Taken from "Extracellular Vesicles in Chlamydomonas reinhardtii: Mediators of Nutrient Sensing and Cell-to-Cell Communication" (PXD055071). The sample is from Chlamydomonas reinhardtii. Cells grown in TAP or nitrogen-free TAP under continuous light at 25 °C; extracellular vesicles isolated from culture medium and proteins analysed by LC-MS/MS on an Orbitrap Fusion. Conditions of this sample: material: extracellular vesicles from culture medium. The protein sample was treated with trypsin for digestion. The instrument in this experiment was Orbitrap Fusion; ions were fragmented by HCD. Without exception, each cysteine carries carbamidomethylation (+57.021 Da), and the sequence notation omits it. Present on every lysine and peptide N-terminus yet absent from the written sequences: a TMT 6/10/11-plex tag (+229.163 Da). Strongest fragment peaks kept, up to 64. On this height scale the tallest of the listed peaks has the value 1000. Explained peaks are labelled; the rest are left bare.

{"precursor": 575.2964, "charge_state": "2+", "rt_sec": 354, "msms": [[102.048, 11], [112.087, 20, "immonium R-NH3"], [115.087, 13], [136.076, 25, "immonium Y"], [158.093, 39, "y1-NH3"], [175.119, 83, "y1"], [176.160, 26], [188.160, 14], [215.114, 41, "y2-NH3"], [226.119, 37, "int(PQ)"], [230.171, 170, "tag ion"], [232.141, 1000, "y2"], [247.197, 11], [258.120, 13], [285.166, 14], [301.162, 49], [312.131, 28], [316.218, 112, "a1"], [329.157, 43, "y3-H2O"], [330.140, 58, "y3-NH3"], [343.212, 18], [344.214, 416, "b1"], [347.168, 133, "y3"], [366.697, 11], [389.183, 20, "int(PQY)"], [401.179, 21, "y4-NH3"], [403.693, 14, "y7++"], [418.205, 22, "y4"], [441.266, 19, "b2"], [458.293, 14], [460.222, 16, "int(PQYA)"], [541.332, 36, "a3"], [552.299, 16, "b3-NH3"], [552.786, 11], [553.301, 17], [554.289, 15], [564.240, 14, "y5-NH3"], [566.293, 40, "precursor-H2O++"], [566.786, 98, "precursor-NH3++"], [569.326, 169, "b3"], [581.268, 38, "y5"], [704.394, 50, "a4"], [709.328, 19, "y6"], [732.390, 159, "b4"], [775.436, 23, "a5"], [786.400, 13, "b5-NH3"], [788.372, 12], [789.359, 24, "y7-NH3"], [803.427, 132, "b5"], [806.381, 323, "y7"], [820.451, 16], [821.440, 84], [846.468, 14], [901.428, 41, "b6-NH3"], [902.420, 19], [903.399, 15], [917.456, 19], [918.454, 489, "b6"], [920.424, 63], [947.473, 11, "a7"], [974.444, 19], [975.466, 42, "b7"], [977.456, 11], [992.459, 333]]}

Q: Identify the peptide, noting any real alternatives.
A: NPQYAN(deam)GR, probability 0.99

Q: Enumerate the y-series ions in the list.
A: y1, y2, y3, y4, y5, y6 and y7.

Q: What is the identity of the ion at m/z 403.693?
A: m/z 403.693 corresponds to y7++, i.e. the last 7 residues (PQYANGR), charge 2+.

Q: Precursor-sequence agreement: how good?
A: Theory gives m/z 575.2961; the error is then +0.5 ppm.